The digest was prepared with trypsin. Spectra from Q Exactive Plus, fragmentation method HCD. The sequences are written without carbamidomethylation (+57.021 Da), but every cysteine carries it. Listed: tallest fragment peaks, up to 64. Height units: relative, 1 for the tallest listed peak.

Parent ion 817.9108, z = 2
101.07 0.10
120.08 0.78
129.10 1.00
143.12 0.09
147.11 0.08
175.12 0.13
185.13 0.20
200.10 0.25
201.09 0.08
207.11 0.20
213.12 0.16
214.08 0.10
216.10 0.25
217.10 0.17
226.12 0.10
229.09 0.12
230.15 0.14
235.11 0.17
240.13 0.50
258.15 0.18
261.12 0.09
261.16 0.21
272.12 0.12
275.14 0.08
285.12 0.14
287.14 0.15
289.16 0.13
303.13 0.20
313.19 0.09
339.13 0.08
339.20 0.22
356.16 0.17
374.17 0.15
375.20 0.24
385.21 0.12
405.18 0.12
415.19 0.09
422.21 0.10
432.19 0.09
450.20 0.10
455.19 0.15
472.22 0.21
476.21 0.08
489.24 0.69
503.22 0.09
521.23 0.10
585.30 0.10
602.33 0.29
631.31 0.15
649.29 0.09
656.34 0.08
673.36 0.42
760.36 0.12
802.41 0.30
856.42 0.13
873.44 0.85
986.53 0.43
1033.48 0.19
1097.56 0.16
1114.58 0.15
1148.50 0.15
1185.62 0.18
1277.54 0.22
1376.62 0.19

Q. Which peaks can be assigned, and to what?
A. 101.07: Q immonium; 120.08: F immonium; 129.10: y1-H2O; 147.11: y1; 185.13: int IA; 200.10: int AQ; 201.09: int AE; 207.11: a2; 216.10: int SGA; 217.10: b2-H2O; 229.09: int NN; 235.11: b2; 261.16: y2; 272.12: int AEA; 287.14: int SGAA; 303.13: int SSGA; 313.19: int AQI; 375.20: y3; 385.21: int IAEA; 422.21: a5; 432.19: b5-H2O; 450.20: b5; 472.22: y4-NH3; 489.24: y4; 503.22: b6-H2O; 521.23: b6; 585.30: y5-NH3; 602.33: y5; 649.29: b7; 656.34: y6-NH3; 673.36: y6; 802.41: y7; 856.42: y8-NH3; 873.44: y8; 986.53: y9; 1097.56: y10-NH3; 1114.58: y10; 1185.62: y11

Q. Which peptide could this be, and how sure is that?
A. FSSGAAQIAEAINNNK
Probability correct: 0.99